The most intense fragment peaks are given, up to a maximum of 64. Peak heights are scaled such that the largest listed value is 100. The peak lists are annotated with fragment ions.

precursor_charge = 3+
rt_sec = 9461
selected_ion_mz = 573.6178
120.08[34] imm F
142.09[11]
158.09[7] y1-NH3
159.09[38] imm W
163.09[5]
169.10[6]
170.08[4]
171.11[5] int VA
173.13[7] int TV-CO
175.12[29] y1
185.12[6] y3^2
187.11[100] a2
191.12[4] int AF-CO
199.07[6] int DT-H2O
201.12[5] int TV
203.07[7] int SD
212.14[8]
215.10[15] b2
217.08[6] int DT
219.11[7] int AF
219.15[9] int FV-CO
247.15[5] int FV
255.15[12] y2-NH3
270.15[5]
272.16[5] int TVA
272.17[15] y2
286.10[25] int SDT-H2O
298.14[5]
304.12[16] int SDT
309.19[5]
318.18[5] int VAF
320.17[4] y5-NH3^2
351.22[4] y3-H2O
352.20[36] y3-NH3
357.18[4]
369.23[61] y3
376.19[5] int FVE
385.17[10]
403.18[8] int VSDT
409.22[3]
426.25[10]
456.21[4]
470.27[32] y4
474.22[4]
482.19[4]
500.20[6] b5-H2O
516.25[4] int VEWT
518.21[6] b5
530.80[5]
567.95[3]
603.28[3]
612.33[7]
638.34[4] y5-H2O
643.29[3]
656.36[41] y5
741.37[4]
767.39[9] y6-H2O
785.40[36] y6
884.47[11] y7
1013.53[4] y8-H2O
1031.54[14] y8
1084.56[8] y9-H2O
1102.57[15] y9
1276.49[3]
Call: DVSDTVAFVEWTPPR
Conf.: very strong, 98%
Modifications: none
Chemical formula: C78H115N19O25
Calculated monoisotopic mass: 1717.8312 Da
Precursor mass error: +0.2 ppm
Cleavages seen: 11 of 14
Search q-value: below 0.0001
Organism: Mus musculus
Order not shown by the fragments: D1-V2, S3-T5

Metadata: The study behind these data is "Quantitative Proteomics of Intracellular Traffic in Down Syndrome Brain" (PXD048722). This sample is of Mus musculus origin. Experimental condition: strain: Ts65Dn x B6C3F1 offspring; material: cerebral cortex synaptic fraction; extract: Triton-insoluble synaptic fraction. Enzymatic digestion was performed using trypsin. Instrument for these spectra: Orbitrap Fusion.